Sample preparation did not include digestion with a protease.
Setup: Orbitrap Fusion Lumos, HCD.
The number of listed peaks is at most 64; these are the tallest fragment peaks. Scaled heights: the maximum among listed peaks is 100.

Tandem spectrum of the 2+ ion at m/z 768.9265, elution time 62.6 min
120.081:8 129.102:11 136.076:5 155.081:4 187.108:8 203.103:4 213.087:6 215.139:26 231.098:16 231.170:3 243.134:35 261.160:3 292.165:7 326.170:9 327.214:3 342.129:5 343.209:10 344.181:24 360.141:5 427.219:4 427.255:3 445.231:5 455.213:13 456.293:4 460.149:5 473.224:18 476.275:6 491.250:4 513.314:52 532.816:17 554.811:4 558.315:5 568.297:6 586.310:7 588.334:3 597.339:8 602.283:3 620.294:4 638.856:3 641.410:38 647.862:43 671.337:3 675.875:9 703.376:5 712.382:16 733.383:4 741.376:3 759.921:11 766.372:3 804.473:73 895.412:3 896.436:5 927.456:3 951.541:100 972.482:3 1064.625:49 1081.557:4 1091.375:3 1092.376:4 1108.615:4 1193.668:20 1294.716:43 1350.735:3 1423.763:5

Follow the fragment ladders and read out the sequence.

Precursor m/z 768.9265, charge 2+, neutral mass 1535.838 Da.

y series | from C-terminus | start H2O + H+ (19.018):
y2 187.108: +168.090 = a gap consistent with A + P
y3 343.209: +156.101 = R
y4 456.293: +113.084 = L/I
y5 513.314: +57.021 = G
y6 641.410: +128.096 = K
y7 804.473: +163.063 = Y
y8 951.541: +147.068 = F
y9 1064.625: +113.084 = L/I
y10 1193.668: +129.043 = E
y11 1294.716: +101.048 = T
y12 1423.763: +129.047 = E
The gap from the last y ion to the whole peptide (MH+) is 113.08, which corresponds to L/I

b ions in order from the N-terminus, measured from a proton (1.007):
b2 243.134: +242.127 = a gap consistent with E + L/I, or K + N
b3 344.181: +101.047 = T
b4 473.224: +129.043 = E
b5 586.310: +113.086 = L/I
b6 733.383: +147.073 = F
b7 896.436: +163.053 = Y
b9 1081.557: +185.121 = a gap consistent with G + K
b11 1350.735: +269.178 = a gap consistent with L/I + R
From the last b ion to the whole peptide (MH+, less water): 168.10 = a gap consistent with A + P

Together the steps give LETELFYKGLR{168.090}, with each open stretch written as its mass. L = Leu or Ile.

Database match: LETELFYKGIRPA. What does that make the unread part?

- PA: calculated 168.090, observed 168.090
The whole peptide comes to 1535.835 Da, against 1535.838 measured.

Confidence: 0.99
Fragment assignments:
m/z 120.08: F immonium
m/z 136.08: Y immonium
m/z 187.11: y2+
m/z 203.10: int ET-CO
m/z 213.09: int ET-H2O
m/z 215.14: a2+
m/z 231.10: int ET
m/z 243.13: b2+
m/z 261.16: int LF
m/z 292.17: int YK
m/z 326.17: b3-H2O+
m/z 327.21: int GIR
m/z 342.13: int ETE-H2O
m/z 343.21: y3+
m/z 344.18: b3+
m/z 360.14: int ETE
m/z 445.23: a4+
m/z 455.21: b4-H2O+
m/z 456.29: y4+
m/z 473.22: b4+
m/z 476.28: y8++
m/z 491.25: int TELF
m/z 513.31: y5+
m/z 532.82: y9++
m/z 558.32: a5+
m/z 568.30: b5-H2O+
m/z 586.31: b5+
m/z 588.33: y10-H2O++
m/z 597.34: y10++
m/z 638.86: y11-H2O++
m/z 641.41: y6+
m/z 647.86: y11++
m/z 675.88: b11++
m/z 703.38: y12-H2O++
m/z 712.38: y12++
m/z 733.38: b6+
m/z 759.92: parent-H2O++
m/z 804.47: y7+
m/z 896.44: b7+
m/z 951.54: y8+
m/z 1064.63: y9+
m/z 1081.56: b9+
m/z 1193.67: y10+
m/z 1294.72: y11+
m/z 1350.74: b11+
m/z 1423.76: y12+